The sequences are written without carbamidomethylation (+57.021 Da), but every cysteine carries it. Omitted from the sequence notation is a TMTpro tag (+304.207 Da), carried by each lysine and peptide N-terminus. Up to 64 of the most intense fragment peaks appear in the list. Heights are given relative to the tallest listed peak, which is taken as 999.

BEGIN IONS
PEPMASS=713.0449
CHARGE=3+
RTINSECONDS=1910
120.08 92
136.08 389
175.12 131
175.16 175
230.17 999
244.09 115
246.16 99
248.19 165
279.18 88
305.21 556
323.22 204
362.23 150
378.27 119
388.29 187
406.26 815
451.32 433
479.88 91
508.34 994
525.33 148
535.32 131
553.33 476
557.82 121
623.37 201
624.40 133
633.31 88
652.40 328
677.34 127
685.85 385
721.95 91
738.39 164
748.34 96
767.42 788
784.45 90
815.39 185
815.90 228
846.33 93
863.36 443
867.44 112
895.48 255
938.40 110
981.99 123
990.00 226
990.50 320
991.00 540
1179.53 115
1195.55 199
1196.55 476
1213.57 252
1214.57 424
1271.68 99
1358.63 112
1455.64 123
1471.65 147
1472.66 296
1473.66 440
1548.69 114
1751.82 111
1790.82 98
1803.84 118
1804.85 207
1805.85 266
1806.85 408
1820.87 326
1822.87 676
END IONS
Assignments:
y1	451.32
y2	508.34
y3	623.37
y4	738.39
y9++	685.85
b1	406.26
b2	553.33
b3	652.40
b4	767.42
b5	895.48
b11++	815.39
y9-NH3++	677.34
b2-H2O	535.32
a1	378.27
a2	525.33
a3	624.40
immonium F	120.08
immonium Y	136.08
tag ion	305.21
b11++ M+1	815.90
Proposed peptide: TFVDQYGQRDDGK - very high, 99%
Chemical formula: C81[13C]14H147N21[15N]4O30
Share of listed intensity explained: 41%
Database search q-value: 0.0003
Residues whose order the peaks leave open: Y6-R9

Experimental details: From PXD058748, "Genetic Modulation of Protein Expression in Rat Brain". Species sampled: Rattus norvegicus. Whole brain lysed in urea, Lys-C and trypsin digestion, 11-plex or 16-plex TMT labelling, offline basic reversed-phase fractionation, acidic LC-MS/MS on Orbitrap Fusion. Conditions of this sample: material: whole brain. Cleavage enzyme: trypsin. These are HCD spectra acquired on Orbitrap Fusion.